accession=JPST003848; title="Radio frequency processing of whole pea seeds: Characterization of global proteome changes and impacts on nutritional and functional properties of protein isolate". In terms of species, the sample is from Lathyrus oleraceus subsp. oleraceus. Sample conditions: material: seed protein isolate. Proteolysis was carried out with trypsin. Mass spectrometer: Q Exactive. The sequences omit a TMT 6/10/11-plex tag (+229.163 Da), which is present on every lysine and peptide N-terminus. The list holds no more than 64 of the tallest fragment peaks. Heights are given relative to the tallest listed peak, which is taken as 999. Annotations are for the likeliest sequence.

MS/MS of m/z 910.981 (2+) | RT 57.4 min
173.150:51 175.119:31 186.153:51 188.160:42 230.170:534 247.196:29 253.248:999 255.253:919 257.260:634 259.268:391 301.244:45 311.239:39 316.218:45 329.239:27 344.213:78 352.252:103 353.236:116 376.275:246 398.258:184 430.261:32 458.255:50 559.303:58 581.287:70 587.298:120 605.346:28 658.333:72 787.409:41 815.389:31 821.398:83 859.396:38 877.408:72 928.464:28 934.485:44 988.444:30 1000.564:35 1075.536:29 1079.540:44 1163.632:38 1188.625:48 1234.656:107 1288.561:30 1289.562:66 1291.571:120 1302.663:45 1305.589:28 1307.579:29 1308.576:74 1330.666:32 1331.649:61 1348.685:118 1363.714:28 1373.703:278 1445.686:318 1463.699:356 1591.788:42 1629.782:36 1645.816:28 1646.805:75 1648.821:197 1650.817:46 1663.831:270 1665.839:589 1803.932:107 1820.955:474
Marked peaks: -
Sequences that fit: unknown